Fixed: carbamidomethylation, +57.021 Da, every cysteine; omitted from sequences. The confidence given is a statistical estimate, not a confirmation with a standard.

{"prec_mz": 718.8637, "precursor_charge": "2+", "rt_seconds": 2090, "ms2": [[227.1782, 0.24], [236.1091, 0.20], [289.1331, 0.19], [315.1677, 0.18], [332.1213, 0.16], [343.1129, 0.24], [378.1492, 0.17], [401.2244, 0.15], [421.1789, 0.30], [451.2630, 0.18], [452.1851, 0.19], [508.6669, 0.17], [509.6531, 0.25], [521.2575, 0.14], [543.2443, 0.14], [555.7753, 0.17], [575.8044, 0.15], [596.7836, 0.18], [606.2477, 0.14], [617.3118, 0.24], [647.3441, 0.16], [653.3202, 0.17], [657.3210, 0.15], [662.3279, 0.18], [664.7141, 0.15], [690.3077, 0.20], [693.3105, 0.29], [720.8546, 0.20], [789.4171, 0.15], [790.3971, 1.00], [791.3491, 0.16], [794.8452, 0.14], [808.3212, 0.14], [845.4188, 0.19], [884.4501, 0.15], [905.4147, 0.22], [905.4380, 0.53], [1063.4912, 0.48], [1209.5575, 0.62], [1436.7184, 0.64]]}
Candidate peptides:
* LLFSADPTAGTN(deam)TK: 70%
* another sequence or form: 30%
Measured neutral mass: 1435.713 Da
Peak annotations:
521.2575 y(5)
790.3971 y(8)
905.4147 y(9)
1063.4912 y(11)
662.3279 y(13)++
227.1782 b(2)
647.3441 b(6)
596.7836 y(12)-H2O++
653.3202 y(13)-H2O++
543.2443 internal PTAGTN(deam)

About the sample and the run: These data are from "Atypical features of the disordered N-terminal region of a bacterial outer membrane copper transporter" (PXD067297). In terms of species, the sample is from Caulobacter vibrioides NA1000. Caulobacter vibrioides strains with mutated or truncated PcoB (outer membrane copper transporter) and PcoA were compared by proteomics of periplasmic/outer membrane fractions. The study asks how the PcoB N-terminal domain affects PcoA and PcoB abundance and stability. Proteins were subjected to digestion with trypsin. Which instrument? timsTOF Pro.